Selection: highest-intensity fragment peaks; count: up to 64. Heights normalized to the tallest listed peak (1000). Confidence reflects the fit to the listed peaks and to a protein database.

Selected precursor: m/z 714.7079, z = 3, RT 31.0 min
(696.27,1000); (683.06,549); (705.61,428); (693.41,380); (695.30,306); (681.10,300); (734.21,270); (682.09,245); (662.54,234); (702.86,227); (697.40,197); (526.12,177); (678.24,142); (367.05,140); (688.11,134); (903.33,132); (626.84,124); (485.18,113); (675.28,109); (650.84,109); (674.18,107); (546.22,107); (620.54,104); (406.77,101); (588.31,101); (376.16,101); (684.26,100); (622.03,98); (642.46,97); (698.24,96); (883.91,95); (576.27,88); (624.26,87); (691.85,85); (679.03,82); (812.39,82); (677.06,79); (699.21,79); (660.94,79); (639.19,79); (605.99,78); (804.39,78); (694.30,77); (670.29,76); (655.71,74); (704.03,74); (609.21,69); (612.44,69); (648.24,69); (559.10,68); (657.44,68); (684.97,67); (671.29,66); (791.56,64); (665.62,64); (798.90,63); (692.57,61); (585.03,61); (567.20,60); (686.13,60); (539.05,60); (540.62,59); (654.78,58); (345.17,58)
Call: [+229.1629]-NC[+57.0215]TAGAVYTYHEK[+42.0106]K[+229.1629] [very high, 99%]
Mods: a TMT 6/10/11-plex tag on the N-terminus, carbamidomethylation on C2, acetylation on K13 and a TMT 6/10/11-plex tag on K14
Formula: C89[13C]8H150N22[15N]2O28S
Calculated mass: 2141.0981 Da
Matched intensity: 19%
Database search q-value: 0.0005
Residues whose order the peaks leave open: N1-G5, Y8-Y10
Marked peaks:
- y1, 376.16
- y4 2+, 406.77
- y2, 546.22
- y7 2+, 620.54
- y3, 675.28
- y9 2+, 705.61
- b11 2+ or y10 2+, 734.21
- b12 2+, 798.90
- b6, 804.39
- y4, 812.39
- b13 2+, 883.91
- b7, 903.33

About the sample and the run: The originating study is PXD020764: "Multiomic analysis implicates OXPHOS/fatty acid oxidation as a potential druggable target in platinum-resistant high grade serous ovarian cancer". The specimen is from Homo sapiens. Sample details: material: cells; health: high grade serous ovarian cancer; extract: acetyl-lysine peptide enrichment (acetylome); multiplexed conditions: cell line pairs (platinum-sensitive and resistant), carboplatin 8 h, 24 h or vehicle, plus bridge channel. Digestion was done with trypsin. Acquisition details: instrument Orbitrap Fusion, fragmentation CID. The fragment scans are low resolution (about ±0.5 m/z).